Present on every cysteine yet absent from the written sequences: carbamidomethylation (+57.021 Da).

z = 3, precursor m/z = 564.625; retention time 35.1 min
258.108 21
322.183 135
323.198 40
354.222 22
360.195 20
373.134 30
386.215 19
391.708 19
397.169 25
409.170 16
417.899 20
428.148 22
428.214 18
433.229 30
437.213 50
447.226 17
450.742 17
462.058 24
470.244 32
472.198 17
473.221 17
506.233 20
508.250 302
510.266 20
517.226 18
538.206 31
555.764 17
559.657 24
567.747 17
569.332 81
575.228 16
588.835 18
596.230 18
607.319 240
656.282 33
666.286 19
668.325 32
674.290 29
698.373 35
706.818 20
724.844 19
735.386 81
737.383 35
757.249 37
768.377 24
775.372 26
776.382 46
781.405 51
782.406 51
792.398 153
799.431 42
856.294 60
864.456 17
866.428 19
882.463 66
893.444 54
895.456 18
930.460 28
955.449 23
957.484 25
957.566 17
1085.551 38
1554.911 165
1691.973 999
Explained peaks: 322.18 [y2] | 373.13 [int. NEE] | 437.21 [y3] | 447.23 [y8++] | 508.25 [y4] | 569.33 [b5] | 607.32 [y5] | 698.37 [b6] | 724.84 [y13-NH3++] | 735.39 [y6] | 775.37 [y7-NH3] | 781.41 [b7-H2O] | 782.41 [b7-NH3] | 792.40 [y7] | 799.43 [b7] | 882.46 [b8-H2O] | 893.44 [y8] | 957.48 [b9] | 1085.55 [b10]
Match: LIVNEETTGQVADFR
Match probability: 0.99
Mods: none
Formula: C73H118N20O26
Calculated mass: 1690.8526 Da
Bonds covered: 9 of 14
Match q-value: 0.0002
Protein match: 4-hydroxyphenylpyruvate dioxygenase (CCNA_02616, A0A0H3CB33)

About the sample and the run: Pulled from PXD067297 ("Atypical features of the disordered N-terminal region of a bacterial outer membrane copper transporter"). Taxon: Caulobacter vibrioides NA1000. Sample details: strain: NA1000; medium: PYE. Cleaved with trypsin. Spectrometer: timsTOF Pro.